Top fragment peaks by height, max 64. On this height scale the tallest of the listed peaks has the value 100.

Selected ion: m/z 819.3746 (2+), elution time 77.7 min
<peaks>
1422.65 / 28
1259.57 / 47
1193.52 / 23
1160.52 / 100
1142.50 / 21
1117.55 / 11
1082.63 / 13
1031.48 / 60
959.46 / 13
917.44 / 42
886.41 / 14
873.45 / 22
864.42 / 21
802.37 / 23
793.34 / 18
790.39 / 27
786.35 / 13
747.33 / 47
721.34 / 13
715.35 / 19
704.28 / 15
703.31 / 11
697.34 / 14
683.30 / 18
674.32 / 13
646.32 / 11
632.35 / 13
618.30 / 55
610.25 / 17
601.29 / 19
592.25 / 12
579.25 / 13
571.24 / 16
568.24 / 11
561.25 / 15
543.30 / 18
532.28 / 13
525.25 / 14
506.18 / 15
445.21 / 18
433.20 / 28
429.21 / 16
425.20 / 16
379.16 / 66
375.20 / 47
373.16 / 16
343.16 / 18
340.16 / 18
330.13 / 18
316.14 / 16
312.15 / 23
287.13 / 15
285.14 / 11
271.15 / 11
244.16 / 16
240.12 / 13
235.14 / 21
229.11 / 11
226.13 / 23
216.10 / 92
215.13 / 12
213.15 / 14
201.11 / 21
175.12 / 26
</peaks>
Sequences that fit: {"TNYVENVAEGADAER": "99%"}
Formula: C67H104N20O28 | Calculated monoisotopic mass: 1636.7329 Da | Share of listed intensity explained: 40%
Interpreted peaks:
* 175.12 = y1
* 216.10 = b2
* 287.13 = y2-NH3
* 343.16 = internal VEN
* 375.20 = y3
* 379.16 = b3
* 703.31 = b6-H2O
* 747.33 = y7
* 802.37 = b7-H2O
* 917.44 = y9
* 1031.48 = y10
* 1142.50 = y11-H2O
* 1160.52 = y11
* 1422.65 = y13

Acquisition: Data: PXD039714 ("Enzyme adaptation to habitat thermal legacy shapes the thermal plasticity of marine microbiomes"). Conditions of this sample: organism: marine sediment microbial community; material: marine sediment proteome. Proteolytic enzyme: trypsin. The instrument used was TripleTOF 5600.